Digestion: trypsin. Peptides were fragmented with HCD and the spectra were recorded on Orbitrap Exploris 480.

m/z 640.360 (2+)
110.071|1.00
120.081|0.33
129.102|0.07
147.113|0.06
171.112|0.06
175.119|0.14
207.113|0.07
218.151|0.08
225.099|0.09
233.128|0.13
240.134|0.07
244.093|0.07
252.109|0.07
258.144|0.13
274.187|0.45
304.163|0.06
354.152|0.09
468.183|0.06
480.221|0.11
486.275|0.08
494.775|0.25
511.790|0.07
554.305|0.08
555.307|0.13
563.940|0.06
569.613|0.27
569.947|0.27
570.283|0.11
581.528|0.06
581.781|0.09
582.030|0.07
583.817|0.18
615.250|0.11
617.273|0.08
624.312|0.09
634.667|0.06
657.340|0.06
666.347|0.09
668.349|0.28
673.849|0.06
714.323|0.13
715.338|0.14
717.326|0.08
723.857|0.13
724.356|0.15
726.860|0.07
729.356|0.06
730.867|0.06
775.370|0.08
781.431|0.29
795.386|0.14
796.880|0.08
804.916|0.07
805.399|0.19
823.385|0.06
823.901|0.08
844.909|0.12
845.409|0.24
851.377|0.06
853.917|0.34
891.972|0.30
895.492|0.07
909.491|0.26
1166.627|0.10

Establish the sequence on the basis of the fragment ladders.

Neutral precursor mass: 1278.705 Da, from m/z 640.360 at charge 2+.

y series, read from the C-terminus, beginning at water plus a proton (19.018):
y1 175.119: +156.101 = R
y2 304.163: +129.044 = E
y4 554.305: +250.142 = a gap consistent with H + L/I
y5 668.349: +114.044 = N
y6 781.431: +113.082 = L/I
y7 909.491: +128.060 = Q
y? 1166.627: +257.136 = a gap consistent with A + W, or E + K, or R + T
What is left from the last y ion to MH+: 113.09 = L/I

b series | from N-terminus | start H+ (1.007):
b2 171.112: +170.105 = a gap consistent with A + V, or G + L/I
b3 258.144: +87.032 = S

From b 171.112, y 1166.627 and the neutral mass: 57.02 = G
From b 258.144, y 909.491 and the neutral mass: 113.09 = L/I

Combined: LGSLQLN[gap 250.142]ER. These steps give only the mass of each gap. L = Leu or Ile.

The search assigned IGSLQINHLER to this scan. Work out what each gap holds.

250.142 Da is HL, whose residues add up to 250.143.
Peptide mass: 1278.704 Da (calculated).

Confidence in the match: near certain
Fragment ions: 110.071 = imm H, 171.112 = b2, 175.119 = y1, 240.134 = b3-H2O, 258.144 = b3, 304.163 = y2, 511.790 = y8²⁺, 554.305 = y4, 555.307 = y9²⁺, 583.817 = y10²⁺, 668.349 = y5, 781.431 = y6, 909.491 = y7, 1166.627 = y10